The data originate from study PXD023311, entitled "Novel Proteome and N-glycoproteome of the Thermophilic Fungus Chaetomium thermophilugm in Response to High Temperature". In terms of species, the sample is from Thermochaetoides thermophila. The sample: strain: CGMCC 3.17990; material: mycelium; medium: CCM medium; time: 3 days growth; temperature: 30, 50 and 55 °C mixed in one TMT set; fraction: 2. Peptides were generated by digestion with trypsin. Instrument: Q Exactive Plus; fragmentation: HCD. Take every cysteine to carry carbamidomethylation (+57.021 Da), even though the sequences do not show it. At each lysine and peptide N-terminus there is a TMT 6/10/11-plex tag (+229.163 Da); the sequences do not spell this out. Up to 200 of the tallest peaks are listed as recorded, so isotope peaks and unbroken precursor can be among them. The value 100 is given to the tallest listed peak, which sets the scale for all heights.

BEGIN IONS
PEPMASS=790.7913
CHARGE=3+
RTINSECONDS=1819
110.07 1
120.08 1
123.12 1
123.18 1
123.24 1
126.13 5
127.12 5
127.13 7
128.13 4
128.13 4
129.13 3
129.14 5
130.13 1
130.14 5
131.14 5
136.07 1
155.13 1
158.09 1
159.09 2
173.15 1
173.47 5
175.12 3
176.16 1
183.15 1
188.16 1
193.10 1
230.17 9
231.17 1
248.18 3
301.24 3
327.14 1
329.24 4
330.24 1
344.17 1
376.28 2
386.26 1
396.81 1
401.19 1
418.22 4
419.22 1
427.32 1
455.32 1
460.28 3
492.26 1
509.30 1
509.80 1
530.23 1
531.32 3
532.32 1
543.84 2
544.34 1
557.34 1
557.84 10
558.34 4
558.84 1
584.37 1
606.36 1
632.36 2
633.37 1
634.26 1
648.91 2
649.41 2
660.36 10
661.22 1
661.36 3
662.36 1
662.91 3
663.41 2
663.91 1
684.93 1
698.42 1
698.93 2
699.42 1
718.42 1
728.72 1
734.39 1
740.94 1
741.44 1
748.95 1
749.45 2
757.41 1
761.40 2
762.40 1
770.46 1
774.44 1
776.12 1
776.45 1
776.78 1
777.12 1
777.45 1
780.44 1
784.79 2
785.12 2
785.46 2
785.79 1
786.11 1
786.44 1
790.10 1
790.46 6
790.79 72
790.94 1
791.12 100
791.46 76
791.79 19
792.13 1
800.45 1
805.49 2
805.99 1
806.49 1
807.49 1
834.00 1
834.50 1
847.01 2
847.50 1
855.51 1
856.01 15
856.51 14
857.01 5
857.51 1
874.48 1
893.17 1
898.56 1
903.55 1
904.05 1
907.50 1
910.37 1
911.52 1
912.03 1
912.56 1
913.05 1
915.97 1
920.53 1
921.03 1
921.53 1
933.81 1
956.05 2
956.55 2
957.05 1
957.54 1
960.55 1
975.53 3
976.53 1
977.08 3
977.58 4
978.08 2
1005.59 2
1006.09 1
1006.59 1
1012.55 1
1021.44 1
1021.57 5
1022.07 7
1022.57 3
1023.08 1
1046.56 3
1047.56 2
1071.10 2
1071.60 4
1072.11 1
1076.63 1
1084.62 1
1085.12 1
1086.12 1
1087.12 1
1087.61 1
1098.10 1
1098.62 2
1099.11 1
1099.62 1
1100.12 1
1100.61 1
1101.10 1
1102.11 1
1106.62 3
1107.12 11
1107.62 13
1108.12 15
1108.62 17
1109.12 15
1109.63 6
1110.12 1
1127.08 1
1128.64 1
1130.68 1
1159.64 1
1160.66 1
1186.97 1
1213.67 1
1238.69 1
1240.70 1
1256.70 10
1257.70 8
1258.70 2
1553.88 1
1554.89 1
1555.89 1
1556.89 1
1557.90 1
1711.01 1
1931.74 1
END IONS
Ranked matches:
1. VMAEPKPIATLTLEGWR (high, 99%)
Modifications: only the fixed ones
Precursor error: -1.1 ppm
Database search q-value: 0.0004
Protein match: Peptidyl-tRNA hydrolase-like protein (CTHT_0015900, G0S241)
Location: 94-110
Order not shown by the fragments: none
Fragment ions: 126.13 is reporter ion, 127.12 is reporter ion, 127.13 is reporter ion, 128.13 is reporter ion, 128.13 is reporter ion, 129.13 is reporter ion, 129.14 is reporter ion, 130.13 is reporter ion, 130.14 is reporter ion, 131.14 is reporter ion, 158.09 is y1-NH3, 159.09 is Imm-W, 175.12 is y1, 230.17 is whole tag, 231.17 is whole tag M+1, 301.24 is a1, 329.24 is b1, 330.24 is b1 M+1, 344.17 is y2-NH3, 401.19 is y3-NH3, 418.22 is y3, 419.22 is y3 M+1, 427.32 is int(PK-CO), 455.32 is int(PK), 460.28 is b2, 530.23 is y4-NH3, 531.32 is b3, 532.32 is b3 M+1, 557.84 is b6++, 558.34 is b6++ M+1, 558.84 is b6++ M+2, 606.36 is b7++, 632.36 is a4, 633.37 is a4 M+1, 660.36 is b4, 661.36 is b4 M+1, 662.36 is b4 M+2, 662.91 is b8++, 663.41 is b8++ M+1, 663.91 is b8++ M+2, 698.42 is b9++, 698.93 is b9++ M+1, 699.42 is b9++ M+2, 748.95 is b10++, 749.45 is b10++ M+1, 757.41 is b5, 761.40 is y6, 762.40 is y6 M+1, 784.79 is prec-H2O+++, 785.12 is prec-H2O+++ M+1, 785.46 is prec-H2O+++ M+2, 785.79 is prec-H2O+++ M+3, 790.79 is prec+++, 791.12 is prec+++ M+1, 791.46 is prec+++ M+2, 791.79 is prec+++ M+3, 805.49 is b11++, 805.99 is b11++ M+1, 806.49 is b11++ M+2, 847.01 is b12-H2O++, 847.50 is b12-H2O++ M+1, 856.01 is b12++, 856.51 is b12++ M+1, 857.01 is b12++ M+2, 857.51 is b12++ M+3, 874.48 is y7, 903.55 is b13-H2O++, 904.05 is b13-H2O++ M+1, 911.52 is y14-H2O++, 912.03 is y14-H2O++ M+1, 912.56 is b13++, 913.05 is b13++ M+1, 920.53 is y14++, 921.03 is y14++ M+1, 921.53 is y14++ M+2, 956.05 is y15++, 956.55 is y15++ M+1, 957.05 is y15++ M+2, 975.53 is y8, 976.53 is y8 M+1, 977.08 is b14++, 977.58 is b14++ M+1, 978.08 is b14++ M+2, 1005.59 is b15++, 1006.09 is b15++ M+1, 1006.59 is b15++ M+2, 1021.57 is y16++, 1022.07 is y16++ M+1, 1022.57 is y16++ M+2, 1023.08 is y16++ M+3, 1046.56 is y9, 1047.56 is y9 M+1, 1098.62 is b16++, 1159.64 is y10, 1160.66 is y10 M+1, 1238.69 is y11-H2O, 1256.70 is y11, 1257.70 is y11 M+1, 1258.70 is y11 M+2, 1711.01 is b12